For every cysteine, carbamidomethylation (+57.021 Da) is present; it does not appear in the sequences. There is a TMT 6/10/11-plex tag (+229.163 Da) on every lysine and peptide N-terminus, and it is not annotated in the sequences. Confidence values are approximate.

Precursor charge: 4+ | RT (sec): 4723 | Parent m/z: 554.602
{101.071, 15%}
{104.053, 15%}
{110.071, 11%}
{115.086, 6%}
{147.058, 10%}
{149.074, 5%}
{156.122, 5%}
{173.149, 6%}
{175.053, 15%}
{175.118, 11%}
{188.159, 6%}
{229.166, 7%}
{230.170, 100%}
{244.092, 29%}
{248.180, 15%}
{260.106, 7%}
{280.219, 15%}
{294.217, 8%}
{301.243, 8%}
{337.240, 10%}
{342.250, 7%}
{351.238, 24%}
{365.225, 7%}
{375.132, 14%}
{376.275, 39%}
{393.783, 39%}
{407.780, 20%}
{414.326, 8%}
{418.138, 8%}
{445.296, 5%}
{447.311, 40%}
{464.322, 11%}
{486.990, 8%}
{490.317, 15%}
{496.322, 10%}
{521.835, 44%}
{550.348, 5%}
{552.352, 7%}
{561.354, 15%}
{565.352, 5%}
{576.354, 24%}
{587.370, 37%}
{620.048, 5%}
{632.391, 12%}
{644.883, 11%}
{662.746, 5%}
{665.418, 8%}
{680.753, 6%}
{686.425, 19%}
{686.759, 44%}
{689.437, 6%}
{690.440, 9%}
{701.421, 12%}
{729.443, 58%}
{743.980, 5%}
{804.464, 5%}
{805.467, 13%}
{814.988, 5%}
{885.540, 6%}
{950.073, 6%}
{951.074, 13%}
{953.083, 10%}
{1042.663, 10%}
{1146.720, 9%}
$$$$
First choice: KNILDSKPAANK
Certainty: confident, 99%
Modifications: only the fixed ones | Calculated monoisotopic mass: 2214.3871 Da | Explained intensity: 47% | Bond coverage: 11 of 11 | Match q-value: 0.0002 | From protein: Coronin-1C (Coro1c, Q9WUM4) | Location: 407-418 | Neutral mass: 2214.379 Da | Residues whose order the peaks leave open: none
Identified fragments:
m/z 230.17: tag ion
m/z 294.22: b1(2+)
m/z 351.24: b2(2+)
m/z 365.23: y5(2+)
m/z 376.28: y1
m/z 407.78: b3(2+)
m/z 464.32: b4(2+)
m/z 490.32: y2
m/z 496.32: b7(3+)
m/z 521.84: b5(2+)
m/z 550.35: parent-NH3(4+)
m/z 552.35: b9(3+)
m/z 561.35: y3
m/z 565.35: b6(2+)
m/z 587.37: y7(2+)
m/z 632.39: y4
m/z 644.88: y8(2+)
m/z 701.42: y9(2+)
m/z 729.44: y5
m/z 743.98: b7(2+)
m/z 814.99: y11(2+)
m/z 1042.66: b5

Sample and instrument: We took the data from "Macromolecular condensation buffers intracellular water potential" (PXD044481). Sampled organism(s): Mus musculus. The sample: material: primary lung fibroblasts; tmt channels: control, hypoosmotic, hyperosmotic, low temperature, high temperature (duplicates) mixed in one run. enzyme=trypsin. Fragmentation by HCD; spectra measured on Q Exactive.